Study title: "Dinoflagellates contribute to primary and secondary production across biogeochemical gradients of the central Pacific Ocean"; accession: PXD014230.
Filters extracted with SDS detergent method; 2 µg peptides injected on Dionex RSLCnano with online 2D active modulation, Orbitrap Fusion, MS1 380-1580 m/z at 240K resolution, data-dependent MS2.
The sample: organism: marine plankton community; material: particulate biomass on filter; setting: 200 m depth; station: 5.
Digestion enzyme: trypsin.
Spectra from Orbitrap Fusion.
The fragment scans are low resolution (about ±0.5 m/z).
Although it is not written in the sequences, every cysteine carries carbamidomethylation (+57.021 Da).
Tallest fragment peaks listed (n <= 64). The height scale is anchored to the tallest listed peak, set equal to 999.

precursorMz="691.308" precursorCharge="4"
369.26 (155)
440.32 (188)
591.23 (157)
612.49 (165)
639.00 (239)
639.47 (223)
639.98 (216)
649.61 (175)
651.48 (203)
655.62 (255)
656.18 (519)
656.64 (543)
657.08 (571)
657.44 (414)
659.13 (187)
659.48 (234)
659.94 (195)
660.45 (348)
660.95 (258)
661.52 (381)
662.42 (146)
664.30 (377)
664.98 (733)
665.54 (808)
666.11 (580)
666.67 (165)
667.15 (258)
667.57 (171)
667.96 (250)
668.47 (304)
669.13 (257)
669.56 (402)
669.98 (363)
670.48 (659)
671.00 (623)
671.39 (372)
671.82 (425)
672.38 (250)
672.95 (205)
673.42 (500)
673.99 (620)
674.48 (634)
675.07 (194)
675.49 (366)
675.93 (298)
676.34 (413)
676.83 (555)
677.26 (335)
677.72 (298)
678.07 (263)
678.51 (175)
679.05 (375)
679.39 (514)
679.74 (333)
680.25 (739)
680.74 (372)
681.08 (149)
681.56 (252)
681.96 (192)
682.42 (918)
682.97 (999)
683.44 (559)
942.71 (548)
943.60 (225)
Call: not identified
Measured neutral mass: 2761.203 Da